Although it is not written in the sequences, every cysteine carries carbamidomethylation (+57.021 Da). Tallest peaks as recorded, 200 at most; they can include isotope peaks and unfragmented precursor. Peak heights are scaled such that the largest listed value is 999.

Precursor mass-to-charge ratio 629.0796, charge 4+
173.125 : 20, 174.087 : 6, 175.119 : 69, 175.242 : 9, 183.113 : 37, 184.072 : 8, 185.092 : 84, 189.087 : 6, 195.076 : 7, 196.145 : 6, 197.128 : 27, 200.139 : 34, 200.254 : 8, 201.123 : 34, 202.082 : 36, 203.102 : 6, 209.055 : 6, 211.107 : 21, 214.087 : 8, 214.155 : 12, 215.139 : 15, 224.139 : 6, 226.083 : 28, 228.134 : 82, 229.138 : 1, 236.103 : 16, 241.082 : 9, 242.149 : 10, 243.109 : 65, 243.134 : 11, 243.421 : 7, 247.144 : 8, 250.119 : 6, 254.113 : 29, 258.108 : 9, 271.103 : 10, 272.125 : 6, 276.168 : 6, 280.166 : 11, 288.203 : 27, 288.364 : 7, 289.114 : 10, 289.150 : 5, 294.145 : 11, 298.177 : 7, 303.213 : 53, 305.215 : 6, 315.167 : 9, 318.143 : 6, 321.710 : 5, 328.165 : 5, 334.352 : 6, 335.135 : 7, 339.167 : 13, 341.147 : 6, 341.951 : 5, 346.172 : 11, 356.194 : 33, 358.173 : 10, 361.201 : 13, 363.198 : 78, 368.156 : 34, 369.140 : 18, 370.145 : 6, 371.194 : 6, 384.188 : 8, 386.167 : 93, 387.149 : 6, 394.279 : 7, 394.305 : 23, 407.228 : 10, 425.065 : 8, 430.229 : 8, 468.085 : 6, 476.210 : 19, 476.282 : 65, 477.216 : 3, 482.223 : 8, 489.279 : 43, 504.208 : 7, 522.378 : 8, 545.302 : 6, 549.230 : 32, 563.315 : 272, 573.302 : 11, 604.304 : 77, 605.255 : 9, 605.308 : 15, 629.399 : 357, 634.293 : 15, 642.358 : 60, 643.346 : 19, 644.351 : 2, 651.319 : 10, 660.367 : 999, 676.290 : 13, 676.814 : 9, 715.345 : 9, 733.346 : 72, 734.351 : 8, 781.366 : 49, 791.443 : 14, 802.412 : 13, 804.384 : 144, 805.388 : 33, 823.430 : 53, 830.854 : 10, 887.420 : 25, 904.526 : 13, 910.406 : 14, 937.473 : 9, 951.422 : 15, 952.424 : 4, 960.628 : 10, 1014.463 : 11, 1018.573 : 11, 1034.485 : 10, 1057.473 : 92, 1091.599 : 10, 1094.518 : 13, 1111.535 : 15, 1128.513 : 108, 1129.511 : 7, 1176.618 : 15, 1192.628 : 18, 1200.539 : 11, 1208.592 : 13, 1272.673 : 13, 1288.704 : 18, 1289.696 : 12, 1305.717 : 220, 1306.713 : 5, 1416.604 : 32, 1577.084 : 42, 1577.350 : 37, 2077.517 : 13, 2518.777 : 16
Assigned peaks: 174.09 -> internal-NS-28, 175.12 -> y1, 183.11 -> internal-LS-18, 184.07 -> internal-NS-18, 185.09 -> internal-PS, 189.09 -> internal-ST, 201.12 -> internal-LS, 202.08 -> internal-NS, 254.11 -> internal-PSS-18, 271.10 -> internal-NSS-18, 272.13 -> internal-PSS, 276.17 -> y2, 280.17 -> internal-SLP-18, 289.11 -> internal-NSS, 298.18 -> internal-SLP, 315.17 -> internal-NLS, 335.14 -> internal-YGN, 346.17 -> y3-17, 363.20 -> y3, 386.17 -> internal-PSSN, 476.28 -> y4, 545.30 -> y5-18, 549.23 -> internal-PSSNY, 563.32 -> y5, 642.36 -> y6-18, 643.35 -> y6-17, 644.35 -> y6-17 iso1, 660.37 -> y6, 791.44 -> b7, 823.43 -> y7, 904.53 -> b8, 937.47 -> y8, 1018.57 -> b9, 1094.52 -> y10-17, 1111.54 -> y10, 1192.63 -> b11, 1208.59 -> y11, 1305.72 -> b12, 1306.71 -> b12 iso1
Candidate sequences:
1. KKYGNLSLNSSLPSSNYPSISTR (confident)
Modifications: none
Molecular formula: C109H177N31O37
Intensity explained: 52%
Cleavages seen: 14 of 22
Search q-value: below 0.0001
Source protein: Myb-like protein AA (A0A3Q0KHX9)
Position in protein: 57-79
Organism: Schistosoma mansoni
Residues whose order the peaks leave open: K1-S7
Probable second peptide in the scan: INQLEEQLKESTFM[Oxidation]AEDADRK (4+, m/z 628.56): 228.13 -> b2, 303.21 -> y2, 356.19 -> b3, 489.28 -> y4, 604.30 -> y5, 733.35 -> y6, 804.38 -> y7, 951.42 -> y8

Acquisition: Organism of origin: Schistosoma mansoni. Recorded for this sample: material: esophageal fragment; time: adult, 45 days after mouse infection. Cleaved with trypsin.